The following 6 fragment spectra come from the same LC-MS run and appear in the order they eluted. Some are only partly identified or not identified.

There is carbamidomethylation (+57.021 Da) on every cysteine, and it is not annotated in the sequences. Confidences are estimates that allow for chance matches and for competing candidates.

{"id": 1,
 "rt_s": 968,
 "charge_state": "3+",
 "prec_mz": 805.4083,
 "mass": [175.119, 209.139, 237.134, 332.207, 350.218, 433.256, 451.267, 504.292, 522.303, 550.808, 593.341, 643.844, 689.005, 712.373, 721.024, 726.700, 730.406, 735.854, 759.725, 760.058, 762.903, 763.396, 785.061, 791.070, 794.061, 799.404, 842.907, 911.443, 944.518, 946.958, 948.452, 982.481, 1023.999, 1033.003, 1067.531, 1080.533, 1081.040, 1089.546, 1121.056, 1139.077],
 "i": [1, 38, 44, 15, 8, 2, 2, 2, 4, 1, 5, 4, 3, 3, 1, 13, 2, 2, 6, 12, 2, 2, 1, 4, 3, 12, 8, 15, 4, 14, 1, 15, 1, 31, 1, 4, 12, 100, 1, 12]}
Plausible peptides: {"VHLVQKLSIHNSDVTSCDFSK": "35%"}
Neutral mass: 2413.203 Da
Fragment ions: a2 209.139 | b2 237.134 | b3-H2O 332.207 | b3 350.218 | internal LSIH 451.267 | y18^3 689.005 | y19^3 726.700 | p-H2O^3 799.404 | y18-H2O^2 1023.999 | y18^2 1033.003 | y19-H2O^2 1080.533 | y19-NH3^2 1081.040 | y19^2 1089.546

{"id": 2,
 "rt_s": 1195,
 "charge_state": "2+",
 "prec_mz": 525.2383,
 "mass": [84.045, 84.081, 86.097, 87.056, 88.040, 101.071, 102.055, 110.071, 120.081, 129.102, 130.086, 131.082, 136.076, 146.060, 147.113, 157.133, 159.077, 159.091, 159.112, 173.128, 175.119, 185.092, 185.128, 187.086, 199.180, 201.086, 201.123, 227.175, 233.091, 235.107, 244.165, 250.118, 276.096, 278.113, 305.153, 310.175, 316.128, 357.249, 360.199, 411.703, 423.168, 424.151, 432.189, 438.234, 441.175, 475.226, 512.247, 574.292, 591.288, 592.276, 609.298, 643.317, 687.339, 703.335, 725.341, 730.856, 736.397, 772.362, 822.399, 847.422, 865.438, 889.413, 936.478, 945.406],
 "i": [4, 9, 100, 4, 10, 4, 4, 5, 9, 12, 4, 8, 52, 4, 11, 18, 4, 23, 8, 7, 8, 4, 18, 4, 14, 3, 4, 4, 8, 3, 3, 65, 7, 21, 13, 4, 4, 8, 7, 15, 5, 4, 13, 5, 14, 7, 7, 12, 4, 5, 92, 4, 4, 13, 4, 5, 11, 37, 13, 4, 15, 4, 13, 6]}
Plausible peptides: not identified
Neutral mass: 1048.462 Da
Some peaks fit a peptide that may have been co-isolated: SAWEVDQGR, charge 2, m/z 524.25; its peaks: b2 159.077 | y1 175.119 | y3 360.199 | y4 475.226 | y5 574.292 | y6 703.335 | y7 889.413

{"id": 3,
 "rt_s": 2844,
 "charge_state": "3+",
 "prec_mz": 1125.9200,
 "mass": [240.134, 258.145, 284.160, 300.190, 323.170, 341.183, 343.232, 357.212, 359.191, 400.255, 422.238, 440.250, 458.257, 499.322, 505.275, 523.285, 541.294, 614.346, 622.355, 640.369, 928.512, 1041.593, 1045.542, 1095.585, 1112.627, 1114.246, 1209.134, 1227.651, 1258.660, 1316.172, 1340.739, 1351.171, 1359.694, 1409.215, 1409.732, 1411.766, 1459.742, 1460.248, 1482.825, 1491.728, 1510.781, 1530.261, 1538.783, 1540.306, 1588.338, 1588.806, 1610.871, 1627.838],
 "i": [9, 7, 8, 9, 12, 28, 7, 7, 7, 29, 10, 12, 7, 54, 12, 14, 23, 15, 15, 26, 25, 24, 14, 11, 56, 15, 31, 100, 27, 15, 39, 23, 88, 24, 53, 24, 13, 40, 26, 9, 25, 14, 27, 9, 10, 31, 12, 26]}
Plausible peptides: not identified
Neutral mass: 3374.738 Da

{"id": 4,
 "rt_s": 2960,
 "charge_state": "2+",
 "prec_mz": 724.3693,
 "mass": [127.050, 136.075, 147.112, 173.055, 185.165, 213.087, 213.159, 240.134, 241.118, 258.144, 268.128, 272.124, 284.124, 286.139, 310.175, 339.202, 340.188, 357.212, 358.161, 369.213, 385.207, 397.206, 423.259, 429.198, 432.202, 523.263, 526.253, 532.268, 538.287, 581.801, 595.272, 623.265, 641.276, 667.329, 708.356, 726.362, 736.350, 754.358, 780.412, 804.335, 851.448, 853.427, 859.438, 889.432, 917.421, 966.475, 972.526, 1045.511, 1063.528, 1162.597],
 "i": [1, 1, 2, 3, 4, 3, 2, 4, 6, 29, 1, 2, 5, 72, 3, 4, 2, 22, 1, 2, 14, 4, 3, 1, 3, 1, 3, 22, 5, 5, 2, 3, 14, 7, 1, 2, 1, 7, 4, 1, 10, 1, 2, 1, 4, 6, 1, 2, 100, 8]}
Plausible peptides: no peptide assigned
Neutral mass: 1446.724 Da

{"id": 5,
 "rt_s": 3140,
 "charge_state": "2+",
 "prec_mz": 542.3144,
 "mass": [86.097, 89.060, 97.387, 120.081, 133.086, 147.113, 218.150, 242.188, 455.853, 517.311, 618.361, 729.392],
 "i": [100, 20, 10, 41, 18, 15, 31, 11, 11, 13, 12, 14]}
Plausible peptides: {"(pyro)-QILQTWLAK": "90%"}
Chemical formula: C52H82N12O13
Precursor error: +1.7 ppm
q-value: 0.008
Neutral mass: 1082.614 Da
Order not fixed by the main ion series: Q1-Q4, W6-L7
Fragment ions: imm L/I 86.097 | y1 147.113 | y2 218.150 | y4 517.311 | y5 618.361 | y6-NH3 729.392

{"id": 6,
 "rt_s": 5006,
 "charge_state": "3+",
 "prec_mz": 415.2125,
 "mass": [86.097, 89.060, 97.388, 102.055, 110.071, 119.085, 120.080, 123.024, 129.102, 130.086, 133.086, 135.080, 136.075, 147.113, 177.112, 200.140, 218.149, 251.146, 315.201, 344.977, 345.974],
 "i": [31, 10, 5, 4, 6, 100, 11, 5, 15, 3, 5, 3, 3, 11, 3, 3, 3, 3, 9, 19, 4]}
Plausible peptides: unassigned
Neutral mass: 1242.616 Da

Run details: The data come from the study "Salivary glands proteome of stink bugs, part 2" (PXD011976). Material from Nezara viridula was analysed. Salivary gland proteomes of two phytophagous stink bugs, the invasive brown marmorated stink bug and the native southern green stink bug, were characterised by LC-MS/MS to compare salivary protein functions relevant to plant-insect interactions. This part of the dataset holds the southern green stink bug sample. Experimental condition: material: salivary glands; sex and stage: mature female; extract: soluble protein extract, trypsin digest. Enzyme used for proteolysis: trypsin. MS/MS acquired on Q Exactive Plus.